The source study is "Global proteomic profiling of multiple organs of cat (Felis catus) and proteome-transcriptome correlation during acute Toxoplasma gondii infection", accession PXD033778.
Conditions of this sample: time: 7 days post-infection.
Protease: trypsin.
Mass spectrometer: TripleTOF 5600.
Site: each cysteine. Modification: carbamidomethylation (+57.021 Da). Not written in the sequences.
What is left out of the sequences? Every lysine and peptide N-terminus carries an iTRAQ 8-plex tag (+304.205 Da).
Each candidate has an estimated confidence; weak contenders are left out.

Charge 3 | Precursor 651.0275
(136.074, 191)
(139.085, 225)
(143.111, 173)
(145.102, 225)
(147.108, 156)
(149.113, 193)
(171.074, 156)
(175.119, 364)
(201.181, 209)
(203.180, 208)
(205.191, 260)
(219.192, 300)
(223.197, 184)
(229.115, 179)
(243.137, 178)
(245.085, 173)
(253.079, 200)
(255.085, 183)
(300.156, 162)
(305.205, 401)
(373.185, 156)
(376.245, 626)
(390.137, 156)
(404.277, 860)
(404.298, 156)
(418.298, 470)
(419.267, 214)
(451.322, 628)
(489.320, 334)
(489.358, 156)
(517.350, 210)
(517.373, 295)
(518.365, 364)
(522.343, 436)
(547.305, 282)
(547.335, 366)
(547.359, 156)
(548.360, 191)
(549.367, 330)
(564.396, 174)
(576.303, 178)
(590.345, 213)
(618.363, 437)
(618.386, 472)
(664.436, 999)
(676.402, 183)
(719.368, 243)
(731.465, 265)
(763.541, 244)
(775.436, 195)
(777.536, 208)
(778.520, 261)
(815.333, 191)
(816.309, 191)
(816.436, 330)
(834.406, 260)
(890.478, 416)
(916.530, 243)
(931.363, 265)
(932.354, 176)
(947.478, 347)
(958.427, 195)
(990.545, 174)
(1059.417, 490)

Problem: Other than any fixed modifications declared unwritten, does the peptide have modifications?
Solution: None to report.

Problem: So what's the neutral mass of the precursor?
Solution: It comes to 1950.061 Da, via (m/z − 1.00728) × 3.

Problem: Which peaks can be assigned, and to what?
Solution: y1 +R = 175.12, y6 = 719.37, y7 +D = 834.41, y8 +L = 947.48, b1 +A = 376.25, b3 +IE = 618.39, b4 +L = 731.47, y3-NH3 = 373.19

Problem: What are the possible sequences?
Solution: AIELATTLDESLTNR
Estimated confidence: 99%
Also possible: nothing close

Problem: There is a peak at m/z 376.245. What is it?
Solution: The peak at m/z 376.245 is assigned to b1, which represents the first residue (A), charge 1+.

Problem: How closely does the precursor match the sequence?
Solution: Calculation gives m/z 651.0265, hence an error of +1.6 ppm.

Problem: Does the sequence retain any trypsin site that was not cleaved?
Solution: No missed cleavages.

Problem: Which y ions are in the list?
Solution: y1, y6, y7 and y8.